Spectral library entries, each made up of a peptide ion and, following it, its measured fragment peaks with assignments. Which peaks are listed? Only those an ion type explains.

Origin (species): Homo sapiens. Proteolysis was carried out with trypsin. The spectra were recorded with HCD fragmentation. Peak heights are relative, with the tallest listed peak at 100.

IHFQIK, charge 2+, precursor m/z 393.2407
110.072: 40 = imm. H; 120.082: 11 = imm. F; 129.103: 22 = y1-H2O
130.087: 16 = y1-NH3; 147.114: 21 = y1; 223.157: 13 = a2
242.188: 3 = y2-H2O; 251.152: 42 = b2; 257.141: 6 = internal HF-CO
260.199: 22 = y2; 276.136: 33 = internal FQ; 285.137: 17 = internal HF
336.697: 100 = y5++; 370.248: 6 = y3-H2O; 371.230: 7 = y3-NH3
388.258: 6 = y3; 389.221: 5 = internal FQI; 398.221: 11 = b3
413.196: 17 = internal HFQ; 498.286: 6 = a4; 526.281: 19 = b4
535.328: 61 = y4; 639.366: 2 = b5; 672.387: 19 = y5
Conf.: very strong